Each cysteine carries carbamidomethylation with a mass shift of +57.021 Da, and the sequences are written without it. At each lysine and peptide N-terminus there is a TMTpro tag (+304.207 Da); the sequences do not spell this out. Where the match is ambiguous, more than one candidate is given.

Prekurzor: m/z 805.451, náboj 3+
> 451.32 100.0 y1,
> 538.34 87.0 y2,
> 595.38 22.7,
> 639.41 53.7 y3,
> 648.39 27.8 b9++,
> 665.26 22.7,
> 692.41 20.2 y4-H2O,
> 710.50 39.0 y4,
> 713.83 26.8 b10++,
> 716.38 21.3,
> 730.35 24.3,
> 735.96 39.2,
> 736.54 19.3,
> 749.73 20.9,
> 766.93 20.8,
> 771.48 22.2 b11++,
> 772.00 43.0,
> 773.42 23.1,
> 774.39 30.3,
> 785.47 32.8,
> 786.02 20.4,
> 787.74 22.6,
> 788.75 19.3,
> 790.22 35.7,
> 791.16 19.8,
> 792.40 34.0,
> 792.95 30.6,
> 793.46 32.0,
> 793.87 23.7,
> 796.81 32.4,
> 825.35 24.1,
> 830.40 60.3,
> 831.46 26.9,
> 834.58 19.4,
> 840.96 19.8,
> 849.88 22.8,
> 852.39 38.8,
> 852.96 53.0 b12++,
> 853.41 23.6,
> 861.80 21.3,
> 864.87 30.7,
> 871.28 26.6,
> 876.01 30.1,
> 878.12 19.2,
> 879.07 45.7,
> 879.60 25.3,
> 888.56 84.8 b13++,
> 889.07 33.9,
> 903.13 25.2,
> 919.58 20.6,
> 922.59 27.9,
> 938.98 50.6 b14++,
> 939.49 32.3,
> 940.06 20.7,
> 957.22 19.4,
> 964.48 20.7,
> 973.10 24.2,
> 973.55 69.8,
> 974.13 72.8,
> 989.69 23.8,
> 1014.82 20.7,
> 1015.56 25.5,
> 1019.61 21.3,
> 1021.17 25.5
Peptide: ILLGLNFYGMDYATSK [high]
Molecular formula: C100[13C]14H178N20[15N]4O30S | Calculated monoisotopic mass: 2413.3213 Da | Matched intensity: 27% | Backbone bonds with an ion: 7 of 15 | Neutral mass: 2413.331 Da | Stretches of unproven order: I1-G9

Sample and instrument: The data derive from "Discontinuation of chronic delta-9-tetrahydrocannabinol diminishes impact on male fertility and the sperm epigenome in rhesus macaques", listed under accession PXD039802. The biological material was derived from Macaca mulatta. Experimental condition: run type: fraction series; material: seminal fluid; mixed conditions: pre-THC, moderate THC, heavy THC and post-discontinuation samples plus pooled reference. The proteins had been digested by trypsin. Instrument for these spectra: Orbitrap Fusion. Expect fragment mass errors of up to 0.5 m/z.